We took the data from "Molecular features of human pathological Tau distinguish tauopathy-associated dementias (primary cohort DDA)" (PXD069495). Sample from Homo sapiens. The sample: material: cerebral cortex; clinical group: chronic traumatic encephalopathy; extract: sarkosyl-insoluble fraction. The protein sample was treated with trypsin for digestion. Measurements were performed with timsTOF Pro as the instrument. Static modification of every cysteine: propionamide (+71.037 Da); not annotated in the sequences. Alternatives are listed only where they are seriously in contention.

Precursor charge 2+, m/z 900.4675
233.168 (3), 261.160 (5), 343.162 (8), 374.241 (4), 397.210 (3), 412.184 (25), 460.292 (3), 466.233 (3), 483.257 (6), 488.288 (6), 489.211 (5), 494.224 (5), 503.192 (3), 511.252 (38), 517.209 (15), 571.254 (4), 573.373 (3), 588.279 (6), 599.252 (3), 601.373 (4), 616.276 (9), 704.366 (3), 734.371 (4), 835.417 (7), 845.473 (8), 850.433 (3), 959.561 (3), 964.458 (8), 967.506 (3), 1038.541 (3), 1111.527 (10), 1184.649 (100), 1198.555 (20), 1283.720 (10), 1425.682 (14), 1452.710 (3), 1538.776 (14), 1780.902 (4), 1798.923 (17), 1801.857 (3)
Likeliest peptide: DLNCVPEIADTLGAVAK
Match probability: 90%
Modifications: only the fixed ones | Chemical formula: C77H130N20O27S | Mass error: +3.9 ppm | Matched intensity: 41% | Bond coverage: 4 of 16 | Protein match: Protein arginine N-methyltransferase 5 (PRMT5, O14744) | Protein positions: 19-35 | Residues whose order the peaks leave open: D1-N3, P6-I8, A9-K17
Marked peaks:
343.16,b3
489.21,a4
517.21,b4
588.28,a5
599.25,b5-17
616.28,b5
845.47,y9
1184.65,y12
1283.72,y13
Likely also present: LFIGGLSFETTEESLR/2 at m/z 899.96, with b2 261.16, b3 374.24, b5 488.29, b6 601.37, y6 734.37, y7 835.42, y8 964.46, y9 1111.53, y10 1198.56, y13 1425.68, y14 1538.78